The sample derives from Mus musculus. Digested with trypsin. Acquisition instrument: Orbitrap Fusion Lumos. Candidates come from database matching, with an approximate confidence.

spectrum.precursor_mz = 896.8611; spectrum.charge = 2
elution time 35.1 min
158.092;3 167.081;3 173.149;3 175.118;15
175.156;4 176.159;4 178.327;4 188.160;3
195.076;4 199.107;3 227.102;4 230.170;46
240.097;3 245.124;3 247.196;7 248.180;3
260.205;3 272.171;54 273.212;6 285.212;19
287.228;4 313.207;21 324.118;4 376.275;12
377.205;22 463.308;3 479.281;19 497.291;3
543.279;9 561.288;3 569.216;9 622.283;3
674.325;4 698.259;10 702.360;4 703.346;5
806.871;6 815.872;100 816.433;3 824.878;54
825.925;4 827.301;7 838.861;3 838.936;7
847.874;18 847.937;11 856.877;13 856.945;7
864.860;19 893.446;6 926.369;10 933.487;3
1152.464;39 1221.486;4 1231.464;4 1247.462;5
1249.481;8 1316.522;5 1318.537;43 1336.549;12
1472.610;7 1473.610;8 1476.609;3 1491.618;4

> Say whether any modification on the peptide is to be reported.
Yes. Modification entry: a TMT 6/10/11-plex tag on the N-terminus, oxidation on M1, phosphorylation on S3 and methylthio (MMTS) blocking on C11.

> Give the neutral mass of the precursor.
By the relation M = (m/z − 1.00728) × 2, M is 1791.708 Da.

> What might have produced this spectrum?
[TMT6plex]-M[Oxidation]PS[Phospho]PEVEEASC[Methylthio]SR (confidence 0.99)

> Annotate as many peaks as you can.
- intact tag, 230.17
- y12-H3PO4, 1318.54
- y10, 1152.46
- b1, 377.21
- p-CH4SO++, 864.86
- p-H3PO4++, 847.87
- y1, 175.12
- y8, 926.37
- y6, 698.26
- y5, 569.22
- b3-H3PO4, 543.28
- y7, 827.30
- y11-H3PO4, 1221.49
- y1-NH3, 158.09
- y2-NH3, 245.12